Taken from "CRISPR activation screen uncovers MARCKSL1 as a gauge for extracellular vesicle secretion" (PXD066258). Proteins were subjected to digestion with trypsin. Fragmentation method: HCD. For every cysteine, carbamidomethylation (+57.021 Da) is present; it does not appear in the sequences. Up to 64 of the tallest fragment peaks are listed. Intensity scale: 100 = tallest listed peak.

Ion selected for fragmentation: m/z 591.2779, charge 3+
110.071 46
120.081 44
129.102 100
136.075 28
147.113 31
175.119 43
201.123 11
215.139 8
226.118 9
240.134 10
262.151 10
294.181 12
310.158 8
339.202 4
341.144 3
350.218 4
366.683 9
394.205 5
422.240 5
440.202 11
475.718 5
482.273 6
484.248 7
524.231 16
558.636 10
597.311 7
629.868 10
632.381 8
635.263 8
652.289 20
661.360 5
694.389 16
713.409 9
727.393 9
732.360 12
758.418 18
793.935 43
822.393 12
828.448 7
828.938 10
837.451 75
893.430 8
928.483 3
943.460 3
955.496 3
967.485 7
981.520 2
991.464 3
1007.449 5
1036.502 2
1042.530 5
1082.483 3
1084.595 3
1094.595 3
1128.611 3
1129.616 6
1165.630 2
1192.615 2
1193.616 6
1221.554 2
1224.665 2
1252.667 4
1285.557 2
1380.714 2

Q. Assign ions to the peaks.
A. y1 = 175.119, y4 = 524.231, y5 = 652.289, y7 = 822.393, y8 = 893.430, y12 = 1285.557, b3 = 350.218, b7 = 732.360, b7^2 = 366.683, b8^2 = 440.202, b9^2 = 475.718, b10 = 1007.449, y5-NH3 = 635.263, y12-CH4SO = 1221.554, b10-CH4SO = 943.460, imm H = 110.071

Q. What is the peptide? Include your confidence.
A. VLHHMGGM(ox)AGLQSMMR, 98%

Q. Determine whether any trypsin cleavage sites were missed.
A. Zero missed sites.

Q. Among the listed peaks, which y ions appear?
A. y1, y4, y5, y7, y8 and y12.

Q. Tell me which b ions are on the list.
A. b3, b7, b8, b9 and b10.

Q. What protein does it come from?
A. Signal recognition particle subunit SRP54 (SRP54, P61011), residues 470 to 485.